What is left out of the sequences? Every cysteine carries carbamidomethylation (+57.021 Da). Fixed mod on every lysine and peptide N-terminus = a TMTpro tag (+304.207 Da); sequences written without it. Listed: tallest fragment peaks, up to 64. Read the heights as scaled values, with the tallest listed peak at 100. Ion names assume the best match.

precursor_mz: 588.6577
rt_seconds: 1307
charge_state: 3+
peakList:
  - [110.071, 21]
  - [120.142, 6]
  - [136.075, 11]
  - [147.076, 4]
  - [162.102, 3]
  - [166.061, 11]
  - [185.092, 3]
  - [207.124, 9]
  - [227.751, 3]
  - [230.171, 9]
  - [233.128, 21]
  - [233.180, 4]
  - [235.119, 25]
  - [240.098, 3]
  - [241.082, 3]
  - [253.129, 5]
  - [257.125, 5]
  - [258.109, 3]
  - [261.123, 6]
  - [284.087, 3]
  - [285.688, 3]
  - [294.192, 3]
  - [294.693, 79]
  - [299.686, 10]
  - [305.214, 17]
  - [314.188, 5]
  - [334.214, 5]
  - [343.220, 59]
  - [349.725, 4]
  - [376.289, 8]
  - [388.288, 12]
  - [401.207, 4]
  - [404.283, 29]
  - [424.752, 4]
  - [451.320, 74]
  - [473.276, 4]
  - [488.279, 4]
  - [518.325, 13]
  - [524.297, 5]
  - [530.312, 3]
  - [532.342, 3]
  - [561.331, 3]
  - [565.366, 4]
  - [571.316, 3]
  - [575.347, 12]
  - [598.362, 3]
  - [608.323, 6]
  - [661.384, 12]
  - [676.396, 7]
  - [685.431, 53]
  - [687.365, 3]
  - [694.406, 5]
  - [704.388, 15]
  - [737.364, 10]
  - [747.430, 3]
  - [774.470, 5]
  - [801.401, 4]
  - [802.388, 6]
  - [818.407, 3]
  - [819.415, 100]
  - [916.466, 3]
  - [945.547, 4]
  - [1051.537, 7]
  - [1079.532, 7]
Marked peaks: 110.071 is imm. H, 136.075 is imm. Y, 207.124 is int(PH-CO), 233.128 is int(PY-CO), 235.119 is int(PH), 261.123 is int(PY), 294.693 is y_2(2+), 305.214 is tag ion, 343.220 is y_3(2+), 376.289 is a_1, 404.283 is b_1, 424.752 is y_4(2+), 451.320 is y_1, 473.276 is y_5(2+), 518.325 is b_2, 575.347 is b_3, 676.396 is a_4, 685.431 is y_3, 687.365 is b_4-NH3, 704.388 is b_4, 801.401 is b_5-H2O, 802.388 is b_5-NH3, 819.415 is b_5, 916.466 is b_6, 945.547 is y_5, 1051.537 is a_7, 1079.532 is b_7
Candidates, best first:
  VNGEDPYPHK 99%
Mods: only the fixed ones; Molecular formula: C67[13C]14H124N16[15N]4O23; Calculated mass: 1762.9499 Da; Mass error: +0.8 ppm; Matched intensity: 77%; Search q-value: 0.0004; Residues the ladder does not order: none

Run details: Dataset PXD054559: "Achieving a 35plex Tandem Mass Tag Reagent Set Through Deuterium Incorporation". Origin (species): Homo sapiens. Proteolysis: trypsin. Peptide fragmentation: HCD.